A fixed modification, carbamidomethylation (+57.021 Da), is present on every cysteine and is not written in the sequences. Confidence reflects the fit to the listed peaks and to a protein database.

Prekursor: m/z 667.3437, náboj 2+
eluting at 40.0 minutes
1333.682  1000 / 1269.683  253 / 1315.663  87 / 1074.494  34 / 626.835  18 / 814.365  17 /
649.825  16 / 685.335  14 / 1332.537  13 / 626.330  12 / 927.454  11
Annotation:
1333.682  prec
1074.494  b_9
814.365  b_7
685.335  b_6
927.454  b_8
Candidate: QVGREDELM(+15.99)IK
Estimated probability: 90%
PTMs: oxidation on M9; Elemental formula: C55H96N16O20S; Precursor error: +1.6 ppm; Explained intensity: 73%; Bonds covered: 4 of 10; Neutral mass: 1332.673 Da

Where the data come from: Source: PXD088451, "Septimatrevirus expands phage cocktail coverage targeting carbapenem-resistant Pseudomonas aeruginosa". Digestion: trypsin. The instrument in this experiment was timsTOF HT.